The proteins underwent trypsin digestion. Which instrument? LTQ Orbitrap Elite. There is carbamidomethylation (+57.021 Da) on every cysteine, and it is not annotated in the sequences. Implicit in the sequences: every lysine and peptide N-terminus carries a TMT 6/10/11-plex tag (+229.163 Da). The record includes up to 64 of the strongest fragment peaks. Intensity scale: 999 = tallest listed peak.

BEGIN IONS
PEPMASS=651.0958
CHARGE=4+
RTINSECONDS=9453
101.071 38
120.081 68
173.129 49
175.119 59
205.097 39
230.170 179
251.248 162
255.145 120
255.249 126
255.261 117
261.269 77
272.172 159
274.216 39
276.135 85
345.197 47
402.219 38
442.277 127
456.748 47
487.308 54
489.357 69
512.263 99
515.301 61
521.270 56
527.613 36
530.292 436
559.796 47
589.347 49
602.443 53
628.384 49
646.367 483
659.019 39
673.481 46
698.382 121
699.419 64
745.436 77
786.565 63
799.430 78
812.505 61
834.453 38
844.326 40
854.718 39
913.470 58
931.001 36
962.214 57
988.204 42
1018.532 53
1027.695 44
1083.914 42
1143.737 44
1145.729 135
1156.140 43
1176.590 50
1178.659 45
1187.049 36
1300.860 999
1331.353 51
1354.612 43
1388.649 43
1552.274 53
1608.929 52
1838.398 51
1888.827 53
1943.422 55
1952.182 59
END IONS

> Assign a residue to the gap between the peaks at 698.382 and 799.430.
They sit 101.048 apart, and that matches threonine (T) (residue mass 101.048).

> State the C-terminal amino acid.
Arginine, written R.

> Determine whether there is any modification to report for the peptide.
Modifications to report: none.

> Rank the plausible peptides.
WNPATNQIASLGTGDTVGFAVPR
Assignment confidence: confident

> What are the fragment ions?
immonium Q (101.07), immonium F (120.08), y1 (175.12), tag ion (230.17), y2-NH3 (255.15), y2 (272.17), internal GFA (276.14), y4 (442.28), b2 (530.29), y5 (589.35), y6 (646.37), b4 (698.38), y7 (745.44), b5 (799.43), b6 (913.47), y10 (1018.53), y12 (1176.59)

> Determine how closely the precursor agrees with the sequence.
The computed m/z is 651.0960; the error is therefore -0.3 ppm.

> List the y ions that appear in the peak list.
y1, y2, y4, y5, y6, y7, y10 and y12.

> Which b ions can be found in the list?
b2, b4, b5 and b6.